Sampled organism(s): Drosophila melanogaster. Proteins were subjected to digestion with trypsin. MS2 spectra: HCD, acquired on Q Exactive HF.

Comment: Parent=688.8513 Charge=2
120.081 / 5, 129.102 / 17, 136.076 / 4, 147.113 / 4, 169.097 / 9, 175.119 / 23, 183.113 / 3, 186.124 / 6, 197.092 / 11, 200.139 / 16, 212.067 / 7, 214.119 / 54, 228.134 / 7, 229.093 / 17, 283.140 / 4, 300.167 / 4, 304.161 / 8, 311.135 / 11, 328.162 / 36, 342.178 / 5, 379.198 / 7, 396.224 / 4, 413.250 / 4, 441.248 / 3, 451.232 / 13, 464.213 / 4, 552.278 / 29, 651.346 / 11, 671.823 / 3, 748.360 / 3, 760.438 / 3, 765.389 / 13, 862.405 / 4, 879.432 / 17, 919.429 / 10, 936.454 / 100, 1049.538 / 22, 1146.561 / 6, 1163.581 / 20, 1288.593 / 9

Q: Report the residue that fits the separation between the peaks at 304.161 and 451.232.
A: The difference is 147.071, which corresponds to phenylalanine (F), residue mass 147.068.

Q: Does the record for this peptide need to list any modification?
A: None.

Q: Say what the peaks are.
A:
- 175.119: y1 +R
- 304.161: y2 +E
- 451.232: y3 +F
- 552.278: y4 +T
- 651.346: y5 +V
- 765.389: y6 +N
- 879.432: y7 +N
- 936.454: y8 +G
- 1049.538: y9 +L
- 1163.581: y10 +N
- 214.119: b2 +VN
- 328.162: b3 +N
- 441.248: b4 +L
- 748.360: y6-NH3
- 862.405: y7-NH3
- 919.429: y8-NH3
- 1146.561: y10-NH3
- 197.092: b2-NH3
- 311.135: b3-NH3
- 186.124: a2
- 300.167: a3
- 413.250: a4
- 200.139: internal NL-CO
- 228.134: internal NL
- 229.093: internal NN
- 342.178: internal NNL
- 120.081: Imm-F

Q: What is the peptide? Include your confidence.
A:
1. VNNLGNNVTFER (0.99)

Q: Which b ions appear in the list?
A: b2, b3 and b4.

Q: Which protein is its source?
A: Large ribosomal subunit protein eL22 (RpL22, P50887), residues 225 to 236.

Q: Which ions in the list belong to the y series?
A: y1, y2, y3, y4, y5, y6, y7, y8, y9 and y10.

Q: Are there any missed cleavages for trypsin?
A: There are none.